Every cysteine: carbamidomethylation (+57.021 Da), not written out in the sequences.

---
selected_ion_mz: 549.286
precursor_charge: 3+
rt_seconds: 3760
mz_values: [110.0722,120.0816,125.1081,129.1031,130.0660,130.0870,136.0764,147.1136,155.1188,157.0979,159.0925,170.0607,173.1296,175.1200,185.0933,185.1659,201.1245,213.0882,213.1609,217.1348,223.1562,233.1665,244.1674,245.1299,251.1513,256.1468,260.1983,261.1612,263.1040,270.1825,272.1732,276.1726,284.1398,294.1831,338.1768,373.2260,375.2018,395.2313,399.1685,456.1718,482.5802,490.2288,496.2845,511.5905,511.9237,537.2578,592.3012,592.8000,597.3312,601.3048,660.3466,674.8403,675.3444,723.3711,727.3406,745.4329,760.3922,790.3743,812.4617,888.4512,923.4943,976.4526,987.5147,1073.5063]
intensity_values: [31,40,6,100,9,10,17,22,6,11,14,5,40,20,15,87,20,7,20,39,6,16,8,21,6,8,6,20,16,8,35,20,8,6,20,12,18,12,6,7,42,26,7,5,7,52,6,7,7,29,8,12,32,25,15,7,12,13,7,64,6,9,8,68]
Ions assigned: y9 = 1073.51 | y9^2+ = 537.26 | y12^3+ = 482.58 | imm F = 120.08 | a2 = 173.13 | y6 = 675.34 | y10^2+ = 601.30 | y4 = 490.23 | y12^2+ = 723.37 | b2 = 201.12 | y6^2+ = 338.18 | y1 = 175.12 | y3 = 375.20 | imm W = 159.09 | y7 = 790.37 | y11^2+ = 674.84 | internal PFK = 373.23 | y8 = 976.45 | a3 = 270.18 | y10-H2O^2+ isotope = 592.80 | y13^3+ isotope = 511.92 | y10-H2O^2+ = 592.30 | internal PWD = 399.17 | y13^3+ = 511.59
Top hit: LSPFKPWDGKDAER (0.99)
Modifications: none; Calculated monoisotopic mass: 1644.8260 Da; Intensity explained: 42%; Organism: Candida albicans; Precursor neutral mass: 1644.836 Da; Residues the ladder does not order: G9-K10, A12-E13

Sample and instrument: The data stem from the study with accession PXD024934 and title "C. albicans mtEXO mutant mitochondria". Organism(s): Candida albicans. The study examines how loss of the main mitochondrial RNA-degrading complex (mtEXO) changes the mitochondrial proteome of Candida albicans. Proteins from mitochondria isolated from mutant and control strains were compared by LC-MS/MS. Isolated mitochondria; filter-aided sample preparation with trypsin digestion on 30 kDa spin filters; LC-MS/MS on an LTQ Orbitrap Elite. The sample: material: isolated mitochondria; extract: FASP trypsin digest. Cleaved with trypsin. The mass spectrometer used was LTQ Orbitrap Elite, with HCD as the fragmentation method.